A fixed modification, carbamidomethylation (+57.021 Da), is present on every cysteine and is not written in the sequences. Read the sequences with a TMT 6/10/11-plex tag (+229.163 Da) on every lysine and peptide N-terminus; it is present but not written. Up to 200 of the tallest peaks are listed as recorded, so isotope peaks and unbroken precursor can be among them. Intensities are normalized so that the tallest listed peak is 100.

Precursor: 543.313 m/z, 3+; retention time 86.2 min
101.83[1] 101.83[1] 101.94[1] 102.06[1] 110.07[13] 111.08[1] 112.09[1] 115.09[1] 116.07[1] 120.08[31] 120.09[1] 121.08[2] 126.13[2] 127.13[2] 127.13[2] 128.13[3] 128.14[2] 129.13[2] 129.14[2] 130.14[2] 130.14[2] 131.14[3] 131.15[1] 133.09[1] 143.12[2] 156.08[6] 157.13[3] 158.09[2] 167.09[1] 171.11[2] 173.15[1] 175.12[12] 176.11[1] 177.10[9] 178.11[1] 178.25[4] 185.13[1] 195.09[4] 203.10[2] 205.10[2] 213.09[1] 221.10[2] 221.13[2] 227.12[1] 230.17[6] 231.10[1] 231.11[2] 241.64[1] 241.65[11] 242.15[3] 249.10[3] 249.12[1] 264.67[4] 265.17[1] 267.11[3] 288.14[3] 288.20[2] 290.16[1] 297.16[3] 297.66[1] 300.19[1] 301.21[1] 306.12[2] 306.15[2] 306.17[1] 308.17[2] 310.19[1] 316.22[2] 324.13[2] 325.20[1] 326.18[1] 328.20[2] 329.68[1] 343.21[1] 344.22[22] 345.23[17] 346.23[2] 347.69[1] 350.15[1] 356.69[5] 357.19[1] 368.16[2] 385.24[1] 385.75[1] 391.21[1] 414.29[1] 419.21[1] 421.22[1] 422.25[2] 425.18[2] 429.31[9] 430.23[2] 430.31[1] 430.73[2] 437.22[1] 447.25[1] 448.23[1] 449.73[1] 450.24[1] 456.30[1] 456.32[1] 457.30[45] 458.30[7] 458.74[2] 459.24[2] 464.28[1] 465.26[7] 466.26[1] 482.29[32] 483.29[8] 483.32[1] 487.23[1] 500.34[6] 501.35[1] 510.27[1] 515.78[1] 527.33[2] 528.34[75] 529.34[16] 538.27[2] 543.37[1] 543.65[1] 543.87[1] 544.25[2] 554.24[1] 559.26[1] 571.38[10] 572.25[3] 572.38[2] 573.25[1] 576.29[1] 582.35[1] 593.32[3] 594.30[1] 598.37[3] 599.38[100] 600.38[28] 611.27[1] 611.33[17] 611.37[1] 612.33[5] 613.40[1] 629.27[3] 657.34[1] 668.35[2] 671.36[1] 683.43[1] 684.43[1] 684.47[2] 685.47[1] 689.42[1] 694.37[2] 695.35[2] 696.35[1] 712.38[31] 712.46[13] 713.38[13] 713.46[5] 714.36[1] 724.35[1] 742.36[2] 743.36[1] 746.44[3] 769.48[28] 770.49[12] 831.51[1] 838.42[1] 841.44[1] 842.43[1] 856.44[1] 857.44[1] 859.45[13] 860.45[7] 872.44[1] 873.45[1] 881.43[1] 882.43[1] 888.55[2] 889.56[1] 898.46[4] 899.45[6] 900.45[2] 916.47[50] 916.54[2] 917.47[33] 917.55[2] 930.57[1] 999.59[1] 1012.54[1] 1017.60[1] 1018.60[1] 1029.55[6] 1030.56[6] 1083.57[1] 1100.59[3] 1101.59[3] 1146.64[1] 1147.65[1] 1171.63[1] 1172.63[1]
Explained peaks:
m/z 102.06: imm. E
m/z 110.07: imm. H
m/z 111.08: imm. H isotope
m/z 112.09: imm. R-NH3
m/z 120.08: imm. F
m/z 121.08: imm. F isotope
m/z 126.13: reporter
m/z 127.13: reporter
m/z 127.13: reporter
m/z 128.13: reporter
m/z 128.14: reporter
m/z 129.13: reporter
m/z 129.14: reporter
m/z 130.14: reporter
m/z 130.14: reporter
m/z 131.14: reporter
m/z 131.15: reporter
m/z 143.12: internal-IG-CO
m/z 157.13: internal-LA-CO
m/z 158.09: y1-NH3
m/z 167.09: internal-HG-CO
m/z 171.11: internal-IG
m/z 175.12: y1
m/z 177.10: internal-GF-CO
m/z 178.11: internal-GF-CO isotope
m/z 185.13: internal-LA
m/z 195.09: internal-HG
m/z 203.10: internal-TE-CO
m/z 205.10: internal-GF
m/z 213.09: internal-TE-H2O
m/z 221.13: internal-FT-CO
m/z 230.17: whole tag
m/z 231.10: internal-TE
m/z 231.11: internal-FT-H2O
m/z 241.65: y4++
m/z 242.15: y4++ isotope
m/z 249.10: internal-EH-H2O
m/z 249.12: internal-FT
m/z 267.11: internal-EH
m/z 288.14: internal-GFT-H2O
m/z 288.20: y2
m/z 297.16: y5-H2O++
m/z 297.66: y5-H2O++ isotope
m/z 306.12: internal-EHG-H2O
m/z 306.15: internal-GFT
m/z 306.17: y5++
m/z 308.17: internal-HGL
m/z 316.22: a1
m/z 324.13: internal-EHG
m/z 328.20: y3-NH3
m/z 344.22: b1
m/z 345.23: y3
m/z 346.23: y3 isotope
m/z 347.69: y6-H2O++
m/z 350.15: internal-TEH-H2O
m/z 356.69: y6++
m/z 357.19: y6++ isotope
m/z 368.16: internal-TEH
m/z 421.22: y7-H2O++
m/z 425.18: internal-TEHG
m/z 429.31: a2
m/z 430.23: y7++
m/z 430.31: a2 isotope
m/z 430.73: y7++ isotope
m/z 437.22: internal-EHGL
m/z 449.73: y8-H2O++
m/z 450.24: y8-H2O++ isotope
m/z 457.30: b2
m/z 458.30: b2 isotope
m/z 458.74: y8++
m/z 459.24: y8++ isotope
m/z 464.28: y4-H2O
m/z 465.26: y4-NH3
m/z 466.26: y4-NH3 isotope
m/z 482.29: y4
m/z 483.29: y4 isotope
m/z 500.34: a3
m/z 501.35: a3 isotope
m/z 528.34: b3
m/z 529.34: b3 isotope
m/z 571.38: a4
m/z 572.38: a4 isotope
m/z 582.35: b4-NH3
m/z 593.32: y5-H2O
m/z 594.30: y5-NH3
m/z 599.38: b4
m/z 600.38: b4 isotope
m/z 611.33: y5
m/z 612.33: y5 isotope
m/z 684.47: a5
m/z 685.47: a5 isotope
m/z 694.37: y6-H2O
m/z 695.35: y6-NH3
m/z 696.35: y6-NH3 isotope
m/z 712.38: y6
m/z 712.46: b5
m/z 713.38: y6 isotope
m/z 713.46: b5 isotope
m/z 769.48: b6
m/z 770.49: b6 isotope
m/z 841.44: y7-H2O
m/z 842.43: y7-NH3
m/z 859.45: y7
m/z 860.45: y7 isotope
m/z 888.55: a7
m/z 889.56: a7 isotope
m/z 898.46: y8-H2O
m/z 899.45: y8-NH3
m/z 900.45: y8-NH3 isotope
m/z 916.47: y8
m/z 916.54: b7
m/z 917.47: y8 isotope
m/z 917.55: b7 isotope
m/z 999.59: b8-H2O
m/z 1017.60: b8
m/z 1018.60: b8 isotope
m/z 1029.55: y9
m/z 1030.56: y9 isotope
m/z 1083.57: y10-NH3
m/z 1100.59: y10
m/z 1101.59: y10 isotope
m/z 1146.64: b9
m/z 1171.63: y11
Rank 1: NLAAIGFTEHGLR
Probability: 99%
PTMs: only the fixed ones
Calculated mass: 1626.9045 Da
Matched intensity: 90%
Bond coverage: 12 of 12
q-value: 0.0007
Taxon: Desulfitobacterium hafniense
Order not shown by the fragments: none

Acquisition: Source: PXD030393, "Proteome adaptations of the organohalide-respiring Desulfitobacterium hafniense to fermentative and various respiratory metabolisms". Sample species: Desulfitobacterium hafniense DCB-2. Sample details: strain: DCB-2; material: cells; extract: OFF-Gel peptide fraction; fraction: 10. The protease here was trypsin. Mass spectrometer: Orbitrap Fusion Lumos. Fragmentation method: HCD.